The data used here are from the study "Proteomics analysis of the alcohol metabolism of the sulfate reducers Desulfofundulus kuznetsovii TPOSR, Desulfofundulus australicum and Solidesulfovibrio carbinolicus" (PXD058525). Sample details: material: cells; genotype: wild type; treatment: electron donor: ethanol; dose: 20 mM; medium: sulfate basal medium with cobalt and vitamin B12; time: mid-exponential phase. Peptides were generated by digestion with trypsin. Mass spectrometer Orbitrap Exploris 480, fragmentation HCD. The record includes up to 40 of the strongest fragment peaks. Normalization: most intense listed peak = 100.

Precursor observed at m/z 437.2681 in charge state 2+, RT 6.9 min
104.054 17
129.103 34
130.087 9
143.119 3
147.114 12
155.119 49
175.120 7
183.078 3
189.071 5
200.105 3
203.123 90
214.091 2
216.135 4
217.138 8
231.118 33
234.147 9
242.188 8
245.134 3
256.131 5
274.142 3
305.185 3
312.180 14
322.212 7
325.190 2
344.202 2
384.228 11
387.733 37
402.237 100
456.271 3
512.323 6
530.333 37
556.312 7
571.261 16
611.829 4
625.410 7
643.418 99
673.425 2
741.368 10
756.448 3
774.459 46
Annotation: 147.114 y1 +K; 234.147 y2 +S; 305.185 y3 +A; 402.237 y4 +P; 530.333 y5 +K; 643.418 y6 +L; 322.212 y6++; 774.459 y7 +M; 387.733 y7++; 231.118 b2 +VM; 344.202 b3 +L; 129.103 y1-H2O; 130.087 y1-NH3; 216.135 y2-H2O; 384.228 y4-H2O; 512.323 y5-H2O; 625.410 y6-H2O; 756.448 y7-H2O; 203.123 a2; 217.138 ML-CO internal; 242.188 LK internal; 245.134 ML internal; 256.131 PAS internal; 104.054 Imm-M
Candidate: VMLKPASK 99%
Modified residues: none
Backbone bonds with an ion: 7 of 7
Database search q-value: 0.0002
Precursor neutral mass: 872.522 Da
Stretches of unproven order: none